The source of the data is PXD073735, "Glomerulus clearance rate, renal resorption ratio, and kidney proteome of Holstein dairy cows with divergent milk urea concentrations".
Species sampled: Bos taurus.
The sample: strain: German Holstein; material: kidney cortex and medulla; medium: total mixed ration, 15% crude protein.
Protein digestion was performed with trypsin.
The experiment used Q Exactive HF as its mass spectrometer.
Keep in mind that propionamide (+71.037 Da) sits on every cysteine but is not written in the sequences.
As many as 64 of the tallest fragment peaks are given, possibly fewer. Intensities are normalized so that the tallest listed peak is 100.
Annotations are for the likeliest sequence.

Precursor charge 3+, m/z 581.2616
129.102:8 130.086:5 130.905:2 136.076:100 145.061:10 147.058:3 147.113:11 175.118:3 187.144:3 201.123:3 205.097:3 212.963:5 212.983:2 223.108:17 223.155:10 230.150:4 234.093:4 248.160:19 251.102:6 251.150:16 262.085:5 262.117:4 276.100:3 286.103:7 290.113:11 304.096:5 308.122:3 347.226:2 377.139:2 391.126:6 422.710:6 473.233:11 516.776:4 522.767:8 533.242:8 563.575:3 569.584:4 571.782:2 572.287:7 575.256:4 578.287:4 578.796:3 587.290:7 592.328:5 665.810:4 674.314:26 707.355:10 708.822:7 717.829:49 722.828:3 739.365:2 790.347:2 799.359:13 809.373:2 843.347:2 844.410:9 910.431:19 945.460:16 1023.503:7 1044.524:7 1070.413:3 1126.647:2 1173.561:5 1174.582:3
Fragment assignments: 147.11 y1; 248.16 y2; 347.23 y3; 592.33 y6; 707.36 y7; 844.41 y8; 422.71 y8(2+); 945.46 y9; 473.23 y9(2+); 1044.52 y10; 522.77 y10(2+); 1173.56 y11; 587.29 y11(2+); 674.31 y12(2+); 717.83 y13(2+); 799.36 y14(2+); 533.24 y14(3+); 145.06 b2; 308.12 b3; 129.10 y1-H2O; 130.09 y1-NH3; 230.15 y2-H2O; 578.29 y11-H2O(2+); 708.82 y13-H2O(2+); 790.35 y14-H2O(2+); 290.11 b3-H2O; 377.14 b4-H2O; 575.26 precursor-H2O(3+); 201.12 internal-VT; 223.11 internal-SY-CO; 251.10 internal-SY; 262.09 internal-SC; 276.10 internal-CE-CO; 304.10 internal-CE; 391.13 internal-SCE; 136.08 Imm-Y
Potential peptides: {"GSYSCEVTHDGSTVTK": "75%"}